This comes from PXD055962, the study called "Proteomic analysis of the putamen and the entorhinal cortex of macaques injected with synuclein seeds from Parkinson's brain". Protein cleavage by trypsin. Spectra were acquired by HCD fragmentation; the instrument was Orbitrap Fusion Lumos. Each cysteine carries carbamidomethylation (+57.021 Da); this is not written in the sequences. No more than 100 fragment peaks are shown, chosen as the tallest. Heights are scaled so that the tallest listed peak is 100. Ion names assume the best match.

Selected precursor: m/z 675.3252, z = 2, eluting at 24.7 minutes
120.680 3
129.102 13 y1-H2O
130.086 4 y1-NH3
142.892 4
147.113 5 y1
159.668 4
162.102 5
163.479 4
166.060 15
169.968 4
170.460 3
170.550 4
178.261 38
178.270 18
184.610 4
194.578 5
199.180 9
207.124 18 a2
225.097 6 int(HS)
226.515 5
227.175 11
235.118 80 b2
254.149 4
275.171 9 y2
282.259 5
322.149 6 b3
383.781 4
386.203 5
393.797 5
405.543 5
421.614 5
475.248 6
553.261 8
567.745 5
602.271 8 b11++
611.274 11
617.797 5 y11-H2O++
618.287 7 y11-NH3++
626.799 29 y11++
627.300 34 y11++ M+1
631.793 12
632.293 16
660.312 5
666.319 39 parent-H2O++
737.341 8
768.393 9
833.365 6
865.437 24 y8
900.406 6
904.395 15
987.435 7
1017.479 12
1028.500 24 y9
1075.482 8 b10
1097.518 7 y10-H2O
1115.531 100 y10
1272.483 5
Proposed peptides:
1) PHSYPALSAEQK and a sodium ion in place of a proton (+21.982 Da), position not fixed by the fragments (90%)
Source protein: Fructose-bisphosphate aldolase (ALDOC, A0A096P398)